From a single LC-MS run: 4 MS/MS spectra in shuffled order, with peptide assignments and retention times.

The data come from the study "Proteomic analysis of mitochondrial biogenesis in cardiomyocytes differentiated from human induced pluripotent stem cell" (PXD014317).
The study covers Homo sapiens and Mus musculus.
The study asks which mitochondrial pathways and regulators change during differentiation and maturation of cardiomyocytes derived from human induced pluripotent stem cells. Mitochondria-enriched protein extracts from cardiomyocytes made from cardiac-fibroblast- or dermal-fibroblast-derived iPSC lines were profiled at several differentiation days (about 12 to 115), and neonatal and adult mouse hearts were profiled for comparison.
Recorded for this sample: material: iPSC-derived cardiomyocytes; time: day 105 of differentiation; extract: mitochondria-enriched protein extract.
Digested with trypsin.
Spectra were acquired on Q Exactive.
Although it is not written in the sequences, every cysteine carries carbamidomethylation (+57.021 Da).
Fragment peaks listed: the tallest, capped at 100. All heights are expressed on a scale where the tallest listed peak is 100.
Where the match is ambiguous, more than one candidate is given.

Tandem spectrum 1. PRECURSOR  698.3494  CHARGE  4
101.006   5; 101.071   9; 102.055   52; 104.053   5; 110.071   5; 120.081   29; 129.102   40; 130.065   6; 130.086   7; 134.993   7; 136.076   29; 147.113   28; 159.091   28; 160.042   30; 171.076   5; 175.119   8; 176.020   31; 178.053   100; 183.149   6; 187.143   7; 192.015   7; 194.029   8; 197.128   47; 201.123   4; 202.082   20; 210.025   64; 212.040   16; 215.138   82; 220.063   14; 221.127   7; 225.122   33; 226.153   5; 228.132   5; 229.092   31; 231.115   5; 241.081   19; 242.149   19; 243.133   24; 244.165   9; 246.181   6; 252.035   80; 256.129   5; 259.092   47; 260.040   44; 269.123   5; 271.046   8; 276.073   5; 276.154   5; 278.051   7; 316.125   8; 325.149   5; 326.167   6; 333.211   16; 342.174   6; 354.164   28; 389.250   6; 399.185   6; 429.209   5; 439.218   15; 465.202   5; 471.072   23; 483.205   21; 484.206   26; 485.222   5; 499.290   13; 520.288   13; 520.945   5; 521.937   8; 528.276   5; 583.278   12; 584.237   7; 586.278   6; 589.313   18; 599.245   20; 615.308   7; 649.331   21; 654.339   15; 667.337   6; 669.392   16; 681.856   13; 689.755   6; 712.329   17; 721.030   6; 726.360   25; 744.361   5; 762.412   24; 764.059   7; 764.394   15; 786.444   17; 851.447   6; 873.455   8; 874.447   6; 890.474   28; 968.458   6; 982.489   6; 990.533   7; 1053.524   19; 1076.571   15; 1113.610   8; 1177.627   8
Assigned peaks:
- y1 +K, 147.113
- y3 +NK, 389.250
- y4 +M, 520.288
- y5 +E, 649.331
- y6 +I, 762.412
- y7 +Q, 890.474
- y9 +SV, 1076.571
- y10 +T, 1177.627
- y10++, 589.313
- y13++ +GGA, 681.856
- y18+++, 654.339
- y20+++ +SE, 726.360
- y21+++ +I, 764.059
- b2 +EL, 243.133
- y1-H2O, 129.102
- y1-NH3, 130.086
- y7-NH3, 873.455
- b2-H2O, 225.122
- b3-H2O, 354.164
- b4-H2O, 483.205
- b8-H2O, 968.458
- b8-NH3++, 485.222
- a1, 102.055
- a2, 215.138
- int. ERLE, 528.276
- Q immonium, 101.071
- M immonium, 104.053
- y21+++ M+1, 764.394
Interpretation: ELEEISERLEEAGGATSVQIEMNKK
ID confidence: 0.99
Recorded at 153.5 min

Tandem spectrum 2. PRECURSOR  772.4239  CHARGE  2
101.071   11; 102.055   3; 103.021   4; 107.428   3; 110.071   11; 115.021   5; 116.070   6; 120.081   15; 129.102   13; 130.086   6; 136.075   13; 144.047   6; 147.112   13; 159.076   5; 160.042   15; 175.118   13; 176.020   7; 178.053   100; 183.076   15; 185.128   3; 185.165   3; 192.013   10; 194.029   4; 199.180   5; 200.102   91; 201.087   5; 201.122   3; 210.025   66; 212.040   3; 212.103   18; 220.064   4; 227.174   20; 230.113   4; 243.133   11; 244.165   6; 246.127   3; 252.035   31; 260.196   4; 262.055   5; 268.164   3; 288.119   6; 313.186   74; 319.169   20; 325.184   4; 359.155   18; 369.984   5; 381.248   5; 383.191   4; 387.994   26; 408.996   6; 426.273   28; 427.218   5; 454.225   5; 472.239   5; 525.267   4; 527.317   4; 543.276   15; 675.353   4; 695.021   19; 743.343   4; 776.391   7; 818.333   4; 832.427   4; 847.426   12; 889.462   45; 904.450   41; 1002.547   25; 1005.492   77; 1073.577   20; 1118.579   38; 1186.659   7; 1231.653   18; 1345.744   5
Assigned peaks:
- y1 +R, 175.118
- y3 +SG, 319.169
- y6 +LQD, 675.353
- y7 +T, 776.391
- y8 +A, 847.426
- y9 +G, 904.450
- y10 +T, 1005.492
- y11 +I, 1118.579
- y12 +L, 1231.653
- b2 +AQ, 200.102
- b3 +L, 313.186
- b4 +L, 426.273
- b2-NH3, 183.076
- int. TGA-H2O, 212.103
- int. TGA, 230.113
- Q immonium, 101.071
Interpretation: AQLLITGATLQDSGR
ID confidence: 0.99
Recorded at 136.7 min

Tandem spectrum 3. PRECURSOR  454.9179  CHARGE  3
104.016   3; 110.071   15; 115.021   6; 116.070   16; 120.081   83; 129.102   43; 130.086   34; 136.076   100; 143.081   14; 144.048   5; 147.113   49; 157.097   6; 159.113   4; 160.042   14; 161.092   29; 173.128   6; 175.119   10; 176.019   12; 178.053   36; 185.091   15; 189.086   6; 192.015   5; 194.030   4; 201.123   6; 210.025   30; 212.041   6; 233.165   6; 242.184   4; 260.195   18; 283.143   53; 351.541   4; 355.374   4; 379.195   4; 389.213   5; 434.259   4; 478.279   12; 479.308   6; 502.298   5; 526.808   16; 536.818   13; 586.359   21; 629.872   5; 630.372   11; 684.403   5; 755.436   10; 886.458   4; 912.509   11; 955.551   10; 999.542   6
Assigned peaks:
- y1 +K, 147.113
- y2 +L, 260.195
- y4 +SS, 434.259
- y6 +HL, 684.403
- y7 +A, 755.436
- y9 +SL, 955.551
- y9++, 478.279
- y10++ +P, 526.808
- y10+++, 351.541
- y1-H2O, 129.102
- y1-NH3, 130.086
- y2-H2O, 242.184
- a2, 283.143
- int. PS-CO, 157.097
- int. SL-CO, 173.128
- int. PS, 185.091
- int. SL, 201.123
- H immonium, 110.071
- F immonium, 120.081
- Y immonium, 136.076
Interpretation: YFPSLAHLSSLK
ID confidence: 0.99
Recorded at 141.5 min

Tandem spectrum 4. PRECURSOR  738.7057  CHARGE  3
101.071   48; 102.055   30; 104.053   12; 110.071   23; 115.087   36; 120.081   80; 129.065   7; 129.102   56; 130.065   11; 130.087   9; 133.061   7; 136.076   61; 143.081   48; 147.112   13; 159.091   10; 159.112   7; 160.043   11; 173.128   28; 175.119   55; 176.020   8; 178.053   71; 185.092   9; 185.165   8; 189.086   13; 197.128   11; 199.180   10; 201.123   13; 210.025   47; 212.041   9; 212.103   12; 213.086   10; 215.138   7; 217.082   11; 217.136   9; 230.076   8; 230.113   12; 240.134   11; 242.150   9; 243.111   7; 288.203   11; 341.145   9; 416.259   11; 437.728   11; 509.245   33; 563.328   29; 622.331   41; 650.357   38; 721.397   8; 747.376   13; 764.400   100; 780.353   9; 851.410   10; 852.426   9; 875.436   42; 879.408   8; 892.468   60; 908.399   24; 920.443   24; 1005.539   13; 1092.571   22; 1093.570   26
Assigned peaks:
- y1 +R, 175.119
- y2 +L, 288.203
- y3 +Q, 416.259
- y4 +F, 563.328
- y5 +S, 650.357
- y6 +N, 764.400
- y7 +Q, 892.468
- y8 +L, 1005.539
- y9 +S, 1092.571
- b2 +AA, 143.081
- b3 +S, 230.113
- b8, 908.399
- y6-NH3, 747.376
- y7-NH3, 875.436
- y7-H2O++, 437.728
- b3-H2O, 212.103
- b4-H2O, 341.145
- a2, 115.087
- int. SL-CO, 173.128
- int. TS, 189.086
- int. IT-H2O, 197.128
- int. SL, 201.123
- int. IT, 215.138
- int. SE, 217.082
- int. LQ, 242.150
- Q immonium, 101.071
- E immonium, 102.055
- F immonium, 120.081
- Y immonium, 136.076
- y9 M+1, 1093.570
Interpretation: AASEYEKEITSLQNSFQLR
ID confidence: 0.99
Recorded at 177.3 min